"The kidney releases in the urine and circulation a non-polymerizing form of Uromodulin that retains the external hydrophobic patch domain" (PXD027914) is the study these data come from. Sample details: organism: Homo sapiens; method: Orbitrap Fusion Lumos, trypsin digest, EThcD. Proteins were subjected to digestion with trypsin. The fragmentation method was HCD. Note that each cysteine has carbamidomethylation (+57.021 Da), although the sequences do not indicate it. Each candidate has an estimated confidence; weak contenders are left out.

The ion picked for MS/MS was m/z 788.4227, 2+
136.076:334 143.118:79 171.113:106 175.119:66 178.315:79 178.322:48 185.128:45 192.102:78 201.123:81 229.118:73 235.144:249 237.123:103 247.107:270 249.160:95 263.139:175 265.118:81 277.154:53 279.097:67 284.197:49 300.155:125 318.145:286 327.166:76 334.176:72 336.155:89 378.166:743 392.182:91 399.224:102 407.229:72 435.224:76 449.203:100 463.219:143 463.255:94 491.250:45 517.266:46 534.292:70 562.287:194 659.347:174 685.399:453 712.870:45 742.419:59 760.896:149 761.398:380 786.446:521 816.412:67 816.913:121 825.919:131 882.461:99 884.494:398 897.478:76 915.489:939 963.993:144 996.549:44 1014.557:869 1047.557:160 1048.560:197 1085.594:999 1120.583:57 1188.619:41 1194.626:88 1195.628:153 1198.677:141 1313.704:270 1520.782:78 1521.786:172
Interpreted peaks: 175.12 (y1) | 685.40 (y6) | 786.45 (y7) | 915.49 (y8) | 1014.56 (y9) | 1085.59 (y10) | 1198.68 (y11) | 1313.70 (y12) | 263.14 (b2) | 378.17 (b3) | 491.25 (b4) | 562.29 (b5) | 897.48 (y8-18) | 996.55 (y9-18) | 534.29 (y10-18^2) | 235.14 (a2) | 463.26 (a4) | 143.12 (int(AV-28)) | 171.11 (int(AV)) | 185.13 (int(IA)) | 201.12 (int(DI-28)) | 229.12 (int(DI)) | 279.10 (int(YD)) | 284.20 (int(IAV)) | 300.16 (int(DIA)) | 392.18 (int(YDI)) | 399.22 (int(DIAV)) | 463.22 (int(YDIA)) | 136.08 (Imm-Y)
What it could be:
  VYDIAVETPLQTAR (0.99)
Chemical formula: C70H114N18O23
Backbone bonds with an ion: 8 of 13
Probable co-eluting peptide: YTAVYIEPTQFYPKPQATSR (3+), giving 265.12 (b2) | 336.16 (b3) | 435.22 (b4) | 659.35 (y6) | 884.49 (y8) | 1047.56 (y9) | 1194.63 (y10) | 1520.78 (y13)